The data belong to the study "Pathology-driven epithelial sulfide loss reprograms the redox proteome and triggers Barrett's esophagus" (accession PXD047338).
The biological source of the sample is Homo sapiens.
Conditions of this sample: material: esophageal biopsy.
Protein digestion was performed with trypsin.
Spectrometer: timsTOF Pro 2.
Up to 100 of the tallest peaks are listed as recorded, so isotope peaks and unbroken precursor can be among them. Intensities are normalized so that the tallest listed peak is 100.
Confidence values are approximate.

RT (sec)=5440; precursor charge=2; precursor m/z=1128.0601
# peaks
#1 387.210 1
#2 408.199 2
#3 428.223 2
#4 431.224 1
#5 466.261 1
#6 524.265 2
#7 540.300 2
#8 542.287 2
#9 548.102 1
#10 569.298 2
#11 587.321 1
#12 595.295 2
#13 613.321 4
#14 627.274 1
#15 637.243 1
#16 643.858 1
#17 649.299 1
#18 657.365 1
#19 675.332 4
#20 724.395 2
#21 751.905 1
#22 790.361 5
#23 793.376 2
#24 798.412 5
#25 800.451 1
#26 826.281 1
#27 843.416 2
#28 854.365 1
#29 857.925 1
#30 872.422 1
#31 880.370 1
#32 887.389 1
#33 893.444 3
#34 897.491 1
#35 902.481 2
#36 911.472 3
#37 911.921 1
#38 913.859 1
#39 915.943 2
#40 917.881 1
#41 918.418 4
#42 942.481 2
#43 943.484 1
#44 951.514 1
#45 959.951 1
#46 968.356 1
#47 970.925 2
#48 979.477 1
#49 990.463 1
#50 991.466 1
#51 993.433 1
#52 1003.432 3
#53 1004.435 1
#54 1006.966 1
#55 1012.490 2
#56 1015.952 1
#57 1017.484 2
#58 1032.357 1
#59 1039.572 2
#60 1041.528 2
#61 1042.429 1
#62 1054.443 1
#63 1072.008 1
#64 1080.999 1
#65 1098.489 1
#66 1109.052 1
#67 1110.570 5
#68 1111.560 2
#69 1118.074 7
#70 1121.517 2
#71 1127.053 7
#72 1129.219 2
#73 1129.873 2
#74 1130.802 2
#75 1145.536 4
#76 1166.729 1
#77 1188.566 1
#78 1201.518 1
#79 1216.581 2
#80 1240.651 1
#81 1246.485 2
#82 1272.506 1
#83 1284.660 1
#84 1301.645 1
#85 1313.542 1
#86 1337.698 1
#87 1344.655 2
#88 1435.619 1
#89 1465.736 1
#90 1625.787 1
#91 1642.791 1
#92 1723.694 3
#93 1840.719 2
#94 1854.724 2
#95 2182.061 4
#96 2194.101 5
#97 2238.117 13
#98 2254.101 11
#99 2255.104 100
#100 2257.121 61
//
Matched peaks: y6 = 675.332 | y7 = 790.361 | y8 = 918.418 | y9 = 1017.484 | y10 = 1145.536 | y11 = 1216.581 | y12 = 1344.655 | y15 = 1642.791 | y18(2+) = 942.481 | b5 = 542.287 | b6 = 613.321 | b8 = 798.412 | b9 = 911.472 | b11 = 1110.570 | b13 = 1337.698 | b14 = 1465.736 | y15-17 = 1625.787 | b5-18 = 524.265 | b6-18 = 595.295 | precursor = 2255.104
What it could be:
* ELEGLAGQLQAQVQDNEGLSR | 0.90
Error: -5.9 ppm; Matched intensity: 41%; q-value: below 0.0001; Taxon: Homo sapiens; Measured neutral mass: 2254.106 Da; Order not shown by the fragments: E1-E3, G4-L5, G7-Q8, N16-R21